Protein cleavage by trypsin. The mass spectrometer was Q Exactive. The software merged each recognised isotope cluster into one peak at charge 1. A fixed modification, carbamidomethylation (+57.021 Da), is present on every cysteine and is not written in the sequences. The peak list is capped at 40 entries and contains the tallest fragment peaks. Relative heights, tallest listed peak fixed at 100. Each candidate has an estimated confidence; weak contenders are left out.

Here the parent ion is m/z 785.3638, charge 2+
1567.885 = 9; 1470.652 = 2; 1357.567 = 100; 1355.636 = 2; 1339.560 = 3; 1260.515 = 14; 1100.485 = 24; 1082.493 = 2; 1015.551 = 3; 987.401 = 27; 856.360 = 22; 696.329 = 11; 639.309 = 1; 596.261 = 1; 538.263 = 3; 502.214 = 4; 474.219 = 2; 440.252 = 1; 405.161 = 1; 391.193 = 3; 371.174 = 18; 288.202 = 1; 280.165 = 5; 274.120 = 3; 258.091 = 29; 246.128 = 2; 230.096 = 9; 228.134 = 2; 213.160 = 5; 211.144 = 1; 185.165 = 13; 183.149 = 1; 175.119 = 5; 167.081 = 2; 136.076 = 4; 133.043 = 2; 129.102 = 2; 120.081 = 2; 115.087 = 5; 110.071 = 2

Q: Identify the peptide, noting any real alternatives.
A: VLPCLMCGTFSER
Confidence: secure, 99%
Alternatives: none

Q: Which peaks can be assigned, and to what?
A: 1357.567 (y11) | 258.091 (int(PC)) | 987.401 (y8) | 1100.485 (y9) | 856.360 (y7) | 371.174 (int(LPC)) | 1260.515 (y10) | 185.165 (a2) | 696.329 (y6) | 230.096 (int(PC-CO)) | 175.119 (y1) | 213.160 (b2) | 502.214 (int(PCLM)) | 1339.560 (y11-H2O) | 274.120 (int(CL)) | 391.193 (y3) | 538.263 (y4) | 120.081 (imm F) | 246.128 (int(CL-CO)) | 133.043 (imm C(cam)) | 1470.652 (y12) | 183.149 (int(LP-CO)) | 639.309 (y5) | 405.161 (int(CLM)) | 211.144 (int(LP))

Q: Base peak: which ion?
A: The ion y11 gives the peak at m/z 1357.567; it corresponds to the last 11 residues (PCLMCGTFSER), charge 1+.

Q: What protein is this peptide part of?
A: JmjC domain-containing protein (NEMVEDRAFT_v1g244906, A7SFI3), residues 145 to 157.